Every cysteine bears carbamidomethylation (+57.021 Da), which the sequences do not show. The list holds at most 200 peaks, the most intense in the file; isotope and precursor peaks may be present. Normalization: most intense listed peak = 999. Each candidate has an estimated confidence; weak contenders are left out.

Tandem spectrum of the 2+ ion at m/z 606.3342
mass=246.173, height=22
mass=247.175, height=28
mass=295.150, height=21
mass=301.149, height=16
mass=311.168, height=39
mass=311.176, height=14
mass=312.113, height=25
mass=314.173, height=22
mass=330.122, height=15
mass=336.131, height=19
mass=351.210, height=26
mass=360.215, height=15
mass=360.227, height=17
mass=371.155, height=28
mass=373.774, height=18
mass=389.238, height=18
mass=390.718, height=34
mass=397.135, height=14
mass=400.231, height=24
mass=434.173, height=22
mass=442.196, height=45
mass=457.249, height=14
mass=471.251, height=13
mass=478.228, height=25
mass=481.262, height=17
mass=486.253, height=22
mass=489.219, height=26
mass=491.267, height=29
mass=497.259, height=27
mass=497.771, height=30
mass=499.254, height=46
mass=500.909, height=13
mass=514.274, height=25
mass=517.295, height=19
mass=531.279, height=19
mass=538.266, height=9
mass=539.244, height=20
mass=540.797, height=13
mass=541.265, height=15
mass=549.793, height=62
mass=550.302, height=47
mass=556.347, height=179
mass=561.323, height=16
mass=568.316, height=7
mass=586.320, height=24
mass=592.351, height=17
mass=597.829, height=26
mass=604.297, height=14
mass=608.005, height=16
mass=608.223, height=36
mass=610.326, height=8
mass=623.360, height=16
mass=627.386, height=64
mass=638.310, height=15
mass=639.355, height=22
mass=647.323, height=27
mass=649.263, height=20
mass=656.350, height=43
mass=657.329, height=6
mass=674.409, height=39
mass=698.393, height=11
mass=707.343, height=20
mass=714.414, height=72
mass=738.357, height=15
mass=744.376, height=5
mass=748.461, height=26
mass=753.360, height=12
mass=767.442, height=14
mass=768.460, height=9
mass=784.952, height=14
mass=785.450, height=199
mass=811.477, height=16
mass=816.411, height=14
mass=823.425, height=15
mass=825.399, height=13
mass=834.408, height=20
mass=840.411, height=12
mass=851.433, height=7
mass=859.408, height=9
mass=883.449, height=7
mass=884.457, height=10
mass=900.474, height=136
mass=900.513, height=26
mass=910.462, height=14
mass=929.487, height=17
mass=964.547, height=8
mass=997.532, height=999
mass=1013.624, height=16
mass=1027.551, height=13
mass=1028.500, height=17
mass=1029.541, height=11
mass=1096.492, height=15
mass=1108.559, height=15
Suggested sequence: LTPDASAPVNVK - 0.99
Mods: none
Elemental formula: C53H90N14O18
Mass error: -1.6 ppm
Share of listed intensity explained: 56%
Cleavages seen: 8 of 11
Protein match: Glutamine synthetase family protein (BruAb2_0464, Q578P8)
Location: 340-351
Taxon: Brucella abortus
Order taken from the database: P8-V9, N10-K12
Assigned peaks: y3 360.227 | y5 556.347 | y6 627.386 | y7 714.414 | y8 785.450 | y9 900.474 | y10 997.532 | y11++ 549.793 | y8-H2O 767.442 | y9-NH3 883.449 | y11-H2O++ 540.797 | b7-H2O 638.310 | parent-NH3++ 597.829 | internal PDAS 371.155 | internal PDASA 442.196 | internal PDASAP 539.244
Likely also present: AIESHLATLEK, charge 2, m/z 606.34; its peaks: b3 314.173 | y3 389.238 | y5 561.323 | y6 674.409 | b8 823.425

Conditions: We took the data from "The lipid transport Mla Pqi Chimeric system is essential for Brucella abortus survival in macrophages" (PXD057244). The sample was obtained from Brucella abortus. Sample details: material: cell lysate; extract: Strep-tag affinity pull-down of MpcA (MagStrep XT beads). Digestion of the proteins employed trypsin. The mass spectrometer was timsTOF Pro.